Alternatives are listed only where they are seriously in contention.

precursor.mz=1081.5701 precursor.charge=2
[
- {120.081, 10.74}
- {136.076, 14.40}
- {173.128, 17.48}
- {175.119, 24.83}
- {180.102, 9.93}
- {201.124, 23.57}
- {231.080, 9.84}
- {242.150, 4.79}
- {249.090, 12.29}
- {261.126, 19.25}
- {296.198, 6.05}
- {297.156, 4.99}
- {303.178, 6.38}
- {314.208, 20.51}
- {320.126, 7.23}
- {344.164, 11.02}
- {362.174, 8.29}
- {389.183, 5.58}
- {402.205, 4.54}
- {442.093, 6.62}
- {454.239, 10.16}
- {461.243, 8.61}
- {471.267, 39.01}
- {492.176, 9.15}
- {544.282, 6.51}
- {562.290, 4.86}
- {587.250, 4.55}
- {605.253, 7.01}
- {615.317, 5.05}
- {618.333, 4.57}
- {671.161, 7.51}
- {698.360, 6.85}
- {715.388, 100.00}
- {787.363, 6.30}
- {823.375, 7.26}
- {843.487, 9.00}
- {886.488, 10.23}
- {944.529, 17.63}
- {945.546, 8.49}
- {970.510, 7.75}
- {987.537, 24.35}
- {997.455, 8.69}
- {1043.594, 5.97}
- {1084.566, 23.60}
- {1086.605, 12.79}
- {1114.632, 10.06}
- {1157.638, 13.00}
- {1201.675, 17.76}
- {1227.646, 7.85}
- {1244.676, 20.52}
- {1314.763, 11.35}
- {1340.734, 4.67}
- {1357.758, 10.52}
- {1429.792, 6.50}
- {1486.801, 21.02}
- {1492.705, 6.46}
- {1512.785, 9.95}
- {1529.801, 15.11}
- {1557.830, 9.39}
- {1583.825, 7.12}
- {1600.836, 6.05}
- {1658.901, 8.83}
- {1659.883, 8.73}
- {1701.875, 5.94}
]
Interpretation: SIIM[+15.9949]TAGDLSAVTK[+43.0058]PFPAQR
ID confidence: strong, 90%
Alternative assignments: none close
Formula: C94H156N26O30S
Monoisotopic mass: 2161.1201 Da
Precursor error: +2.5 ppm
Protein match: Phosphodiesterase (PTSG_11971, F2U4B8)
Location: 509-528
Precursor neutral mass: 2161.126 Da
Stretches of unproven order: S1-I2, G7-D8, P17-A18
Peak labels:
175.119	y1+
303.178	y2+
471.267	y4+
618.333	y5+
715.388	y6+
886.488	y7+
987.537	y8+
1086.605	y9+
1157.638	y10+
1244.676	y11+
1357.758	y12+
1529.801	y14+
1600.836	y15+
201.124	b2+
314.208	b3+
461.243	b4+
562.290	b5+
454.239	y4-NH3+
698.360	y6-NH3+
970.510	y8-NH3+
1227.646	y11-NH3+
1340.734	y12-NH3+
1512.785	y14-NH3+
1583.825	y15-NH3+
296.198	b3-H2O+
544.282	b5-H2O+
615.317	b6-H2O+
787.363	b8-H2O+
173.128	a2+
231.080	int M[+15.9949]T-H2O
249.090	int M[+15.9949]T
261.126	int IM[+15.9949]
297.156	int PAQ
320.126	int M[+15.9949]TA
344.164	int IM[+15.9949]T-H2O
362.174	int IM[+15.9949]T
120.081	F immonium

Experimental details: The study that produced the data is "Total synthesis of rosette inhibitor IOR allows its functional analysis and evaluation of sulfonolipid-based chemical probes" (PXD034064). The digestion used trypsin.